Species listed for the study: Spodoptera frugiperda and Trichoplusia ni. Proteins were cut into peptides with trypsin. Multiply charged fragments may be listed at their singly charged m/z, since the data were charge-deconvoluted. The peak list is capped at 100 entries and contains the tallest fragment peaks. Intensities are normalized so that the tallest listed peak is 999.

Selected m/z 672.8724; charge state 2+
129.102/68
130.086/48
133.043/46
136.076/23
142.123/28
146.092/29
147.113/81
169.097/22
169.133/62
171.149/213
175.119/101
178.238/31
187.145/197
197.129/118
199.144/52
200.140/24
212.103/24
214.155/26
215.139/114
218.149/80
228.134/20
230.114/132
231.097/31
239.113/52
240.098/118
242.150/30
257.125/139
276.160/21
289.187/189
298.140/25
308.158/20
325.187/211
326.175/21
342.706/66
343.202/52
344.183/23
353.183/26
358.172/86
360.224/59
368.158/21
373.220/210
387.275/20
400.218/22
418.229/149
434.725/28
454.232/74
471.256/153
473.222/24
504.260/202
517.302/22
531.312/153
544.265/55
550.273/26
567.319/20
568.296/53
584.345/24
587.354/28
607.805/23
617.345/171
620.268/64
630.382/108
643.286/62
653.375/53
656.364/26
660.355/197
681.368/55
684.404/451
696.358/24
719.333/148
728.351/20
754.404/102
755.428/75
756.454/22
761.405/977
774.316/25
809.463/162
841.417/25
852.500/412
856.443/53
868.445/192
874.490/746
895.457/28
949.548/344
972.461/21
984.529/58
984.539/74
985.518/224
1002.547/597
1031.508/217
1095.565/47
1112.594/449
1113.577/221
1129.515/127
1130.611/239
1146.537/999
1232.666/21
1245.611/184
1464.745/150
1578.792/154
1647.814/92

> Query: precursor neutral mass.
The neutral mass is 1343.730 Da, from (m/z − 1.00728) × 2.

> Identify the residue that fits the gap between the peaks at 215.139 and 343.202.
The step is 128.063; glutamine (Q) has residue mass 128.059 and matches it.

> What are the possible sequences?
LTQQITELEAAK (high)

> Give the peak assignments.
147.113 (y1), 218.149 (y2), 289.187 (y3), 418.229 (y4), 531.312 (y5), 660.355 (y6), 761.405 (y7), 874.490 (y8), 1002.547 (y9), 1130.611 (y10), 215.139 (b2), 343.202 (b3), 471.256 (b4), 584.345 (b5), 129.102 (y1-H2O), 130.086 (y1-NH3), 200.140 (y2-H2O), 400.218 (y4-H2O), 984.539 (y9-H2O), 985.518 (y9-NH3), 1112.594 (y10-H2O), 1113.577 (y10-NH3), 197.129 (b2-H2O), 325.187 (b3-H2O), 326.175 (b3-NH3), 454.232 (b4-NH3), 567.319 (b5-NH3), 187.145 (a2), 212.103 (int. TQ-H2O), 214.155 (int. QI-CO), 230.114 (int. TQ), 231.097 (int. TE), 242.150 (int. QI), 257.125 (int. QQ), 344.183 (int. ITE), 358.172 (int. TQQ), 473.222 (int. TELE)

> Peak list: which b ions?
b2, b3, b4 and b5.

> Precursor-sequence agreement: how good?
The theoretical value, m/z 672.8721, yields a relative error of +0.4 ppm.